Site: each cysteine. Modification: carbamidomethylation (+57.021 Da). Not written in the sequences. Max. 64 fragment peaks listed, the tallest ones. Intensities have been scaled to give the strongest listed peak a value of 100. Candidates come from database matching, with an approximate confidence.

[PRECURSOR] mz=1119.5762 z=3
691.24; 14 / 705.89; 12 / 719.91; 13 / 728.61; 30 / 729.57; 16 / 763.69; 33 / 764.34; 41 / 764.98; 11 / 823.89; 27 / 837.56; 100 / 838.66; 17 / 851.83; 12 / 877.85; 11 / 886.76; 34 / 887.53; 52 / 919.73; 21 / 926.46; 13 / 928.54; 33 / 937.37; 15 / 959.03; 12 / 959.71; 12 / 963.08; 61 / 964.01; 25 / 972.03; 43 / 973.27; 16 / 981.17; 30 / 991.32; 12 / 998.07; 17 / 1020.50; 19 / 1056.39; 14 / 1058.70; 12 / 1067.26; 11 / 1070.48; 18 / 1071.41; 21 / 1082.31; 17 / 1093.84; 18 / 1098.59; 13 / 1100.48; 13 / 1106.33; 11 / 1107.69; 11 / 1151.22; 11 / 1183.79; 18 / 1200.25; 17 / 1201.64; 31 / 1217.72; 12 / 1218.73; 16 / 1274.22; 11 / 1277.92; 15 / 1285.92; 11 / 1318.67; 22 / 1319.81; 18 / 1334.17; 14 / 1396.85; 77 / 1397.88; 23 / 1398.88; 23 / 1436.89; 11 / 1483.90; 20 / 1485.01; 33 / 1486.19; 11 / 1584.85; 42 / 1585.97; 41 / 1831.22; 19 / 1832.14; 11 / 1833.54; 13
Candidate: NFTGRN[Deamidated]DANPETHAFVTSPEIVTALAIAGTLK, 40%; NFTGRNDAN[Deamidated]PETHAFVTSPEIVTALAIAGTLK, 30%; N[Deamidated]FTGRNDANPETHAFVTSPEIVTALAIAGTLK, 15%
Protein: Aconitate hydratase, mitochondrial (Aco2, Q99KI0)
Location: 475-506
Protein's organism: Mus musculus
Precursor neutral mass: 3355.707 Da
Matched peaks, taking the likeliest candidate: 691.24 = b6+; 728.61 = b13++; 763.69 = b14++; 837.56 = b15++; 886.76 = b16++; 937.37 = b17++; 972.03 = b18-H2O++; 981.17 = b18++; 991.32 = b9+; 1020.50 = y20++ or b19-H2O++; 1070.48 = b10-H2O+ or y21++; 1183.79 = y23++; 1200.25 = b22++; 1217.72 = b11+; 1318.67 = b12+; 1319.81 = b12+ M+1; 1396.85 = y14+; 1397.88 = y14+ M+1; 1483.90 = y15+; 1584.85 = y16+; 1585.97 = y16+ M+1; 1831.22 = y18+; 1832.14 = y18+ M+1

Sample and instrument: Source species: Mus musculus. Recorded for this sample: strain: C57BL/6J; material: soleus muscle; treatment: hypergravity. Proteins were proteolysed with trypsin. Acquisition instrument: LTQ Orbitrap Elite. Expect fragment mass errors of up to 0.5 m/z.